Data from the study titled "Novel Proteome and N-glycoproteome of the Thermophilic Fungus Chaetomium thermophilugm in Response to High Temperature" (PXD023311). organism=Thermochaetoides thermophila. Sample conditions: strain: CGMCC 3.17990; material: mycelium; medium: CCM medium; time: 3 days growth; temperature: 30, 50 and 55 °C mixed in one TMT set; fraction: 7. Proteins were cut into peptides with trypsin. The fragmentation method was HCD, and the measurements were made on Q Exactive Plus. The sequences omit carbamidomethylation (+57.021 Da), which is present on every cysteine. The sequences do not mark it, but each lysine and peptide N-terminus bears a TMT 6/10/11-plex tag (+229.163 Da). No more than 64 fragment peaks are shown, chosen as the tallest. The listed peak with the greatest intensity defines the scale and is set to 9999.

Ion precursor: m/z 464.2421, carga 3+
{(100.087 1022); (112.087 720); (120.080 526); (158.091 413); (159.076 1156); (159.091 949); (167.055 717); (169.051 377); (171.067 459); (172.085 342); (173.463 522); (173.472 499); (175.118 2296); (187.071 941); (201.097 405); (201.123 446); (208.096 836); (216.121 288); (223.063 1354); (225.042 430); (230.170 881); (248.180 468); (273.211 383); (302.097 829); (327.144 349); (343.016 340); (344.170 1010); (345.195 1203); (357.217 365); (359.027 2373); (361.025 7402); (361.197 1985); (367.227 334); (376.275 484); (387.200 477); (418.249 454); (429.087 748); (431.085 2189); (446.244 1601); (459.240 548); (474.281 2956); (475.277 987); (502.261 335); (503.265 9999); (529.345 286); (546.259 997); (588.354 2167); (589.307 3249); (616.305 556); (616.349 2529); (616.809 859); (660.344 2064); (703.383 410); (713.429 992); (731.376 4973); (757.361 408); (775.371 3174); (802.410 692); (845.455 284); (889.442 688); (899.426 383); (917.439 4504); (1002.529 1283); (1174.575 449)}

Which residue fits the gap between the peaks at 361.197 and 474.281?
Gap: 113.084 | Match: leucine or isoleucine (L/I) | Residue mass: 113.084

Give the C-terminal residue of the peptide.
Arginine, i.e. R.

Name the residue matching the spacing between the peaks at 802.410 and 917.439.
The gap is 115.029, which matches aspartate (D), residue mass 115.027.

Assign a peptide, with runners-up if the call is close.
{"DTGIDADIWR": "confident, 99%"}

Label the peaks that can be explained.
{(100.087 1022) [?]; (112.087 720) [imm R-NH3]; (120.080 526) [?]; (158.091 413) [y1-NH3]; (159.076 1156) [int TG]; (159.091 949) [imm W]; (167.055 717) [?]; (169.051 377) [?]; (171.067 459) [?]; (172.085 342) [?]; (173.463 522) [?]; (173.472 499) [?]; (175.118 2296) [y1]; (187.071 941) [int DA]; (201.097 405) [?]; (201.123 446) [?]; (208.096 836) [?]; (216.121 288) [?]; (223.063 1354) [?]; (225.042 430) [?]; (230.170 881) [tag ion]; (248.180 468) [?]; (273.211 383) [?]; (302.097 829) [int DAD]; (327.144 349) [?]; (343.016 340) [?]; (344.170 1010) [y2-NH3]; (345.195 1203) [b1]; (357.217 365) [?]; (359.027 2373) [?]; (361.025 7402) [?]; (361.197 1985) [y2]; (367.227 334) [?]; (376.275 484) [?]; (387.200 477) [?]; (418.249 454) [a2]; (429.087 748) [?]; (431.085 2189) [?]; (446.244 1601) [b2]; (459.240 548) [?]; (474.281 2956) [y3]; (475.277 987) [?]; (502.261 335) [?]; (503.265 9999) [b3]; (529.345 286) [?]; (546.259 997) [?]; (588.354 2167) [a4]; (589.307 3249) [y4]; (616.305 556) [?]; (616.349 2529) [b4]; (616.809 859) [?]; (660.344 2064) [y5]; (703.383 410) [a5]; (713.429 992) [?]; (731.376 4973) [b5]; (757.361 408) [y6-H2O]; (775.371 3174) [y6]; (802.410 692) [b6]; (845.455 284) [?]; (889.442 688) [a7]; (899.426 383) [b7-H2O]; (917.439 4504) [b7]; (1002.529 1283) [?]; (1174.575 449) [?]}